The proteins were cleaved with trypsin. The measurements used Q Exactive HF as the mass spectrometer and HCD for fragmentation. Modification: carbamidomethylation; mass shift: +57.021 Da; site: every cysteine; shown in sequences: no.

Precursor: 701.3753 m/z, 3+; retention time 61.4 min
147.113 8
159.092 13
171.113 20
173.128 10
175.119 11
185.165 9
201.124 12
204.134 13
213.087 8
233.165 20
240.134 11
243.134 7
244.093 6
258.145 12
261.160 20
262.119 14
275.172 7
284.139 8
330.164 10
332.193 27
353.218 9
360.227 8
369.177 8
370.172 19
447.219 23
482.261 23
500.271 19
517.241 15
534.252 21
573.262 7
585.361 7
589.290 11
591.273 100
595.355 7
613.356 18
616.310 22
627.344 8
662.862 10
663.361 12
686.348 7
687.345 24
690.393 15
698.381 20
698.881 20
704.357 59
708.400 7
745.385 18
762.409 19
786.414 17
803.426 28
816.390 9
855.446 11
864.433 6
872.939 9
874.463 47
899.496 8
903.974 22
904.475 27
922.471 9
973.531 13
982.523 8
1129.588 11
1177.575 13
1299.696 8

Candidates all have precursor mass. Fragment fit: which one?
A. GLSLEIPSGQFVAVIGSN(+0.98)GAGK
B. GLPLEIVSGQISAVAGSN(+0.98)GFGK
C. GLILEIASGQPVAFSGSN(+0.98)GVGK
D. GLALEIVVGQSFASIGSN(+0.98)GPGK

Answer: A

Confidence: 0.99
Labelled peaks: 147.113: y1, 171.113: b2, 173.128: int(LS-CO), 201.124: int(LS), 204.134: y2, 240.134: b3-H2O, 243.134: int(LE), 244.093: int(N(+0.98)GA), 258.145: b3, 275.172: y3, 330.164: int(SLE), 332.193: y4, 353.218: b4-H2O, 370.172: int(PSGQ), 447.219: y5, 482.261: b5-H2O, 500.271: b5, 517.241: int(PSGQF), 534.252: y6, 573.262: y7-H2O, 585.361: a6, 591.273: y7, 613.356: b6, 616.310: int(PSGQFV), 686.348: y8-H2O, 704.357: y8, 745.385: y16²⁺, 803.426: y9, 874.463: y10, 973.531: y11, 982.523: b10, 1129.588: b11, 1299.696: b13